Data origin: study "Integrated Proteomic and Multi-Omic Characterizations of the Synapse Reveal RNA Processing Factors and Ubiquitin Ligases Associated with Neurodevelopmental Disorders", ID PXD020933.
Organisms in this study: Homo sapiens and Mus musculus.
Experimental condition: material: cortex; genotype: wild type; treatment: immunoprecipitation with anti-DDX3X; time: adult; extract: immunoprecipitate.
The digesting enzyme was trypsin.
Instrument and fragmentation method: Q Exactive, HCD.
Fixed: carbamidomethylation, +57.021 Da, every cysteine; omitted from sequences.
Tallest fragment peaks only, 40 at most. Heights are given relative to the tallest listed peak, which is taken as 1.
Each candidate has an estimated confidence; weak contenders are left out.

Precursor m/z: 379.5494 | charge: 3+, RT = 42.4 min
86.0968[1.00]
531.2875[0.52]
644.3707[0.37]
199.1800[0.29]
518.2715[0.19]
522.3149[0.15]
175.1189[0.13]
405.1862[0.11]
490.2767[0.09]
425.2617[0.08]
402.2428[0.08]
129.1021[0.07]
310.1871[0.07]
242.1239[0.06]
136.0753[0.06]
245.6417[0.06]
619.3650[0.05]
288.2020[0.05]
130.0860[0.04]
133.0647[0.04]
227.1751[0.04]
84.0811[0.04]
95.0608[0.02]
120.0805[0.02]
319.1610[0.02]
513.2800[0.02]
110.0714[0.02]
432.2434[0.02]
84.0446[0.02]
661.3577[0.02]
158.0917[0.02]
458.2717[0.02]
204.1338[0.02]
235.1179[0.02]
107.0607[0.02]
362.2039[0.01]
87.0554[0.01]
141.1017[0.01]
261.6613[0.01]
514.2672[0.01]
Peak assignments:
175.1189	y1
288.2020	y2
425.2617	y3
522.3149	y4
261.6613	y4++
619.3650	y5
310.1871	y5++
242.1239	b2
405.1862	b3
518.2715	b4
158.0917	y1-NH3
490.2767	a4
235.1179	int. PH
86.0968	imm. L/I
110.0714	imm. H
136.0753	imm. Y
Peptide matches:
1) [Formyl]-GRYIPPHLR - about even, 55%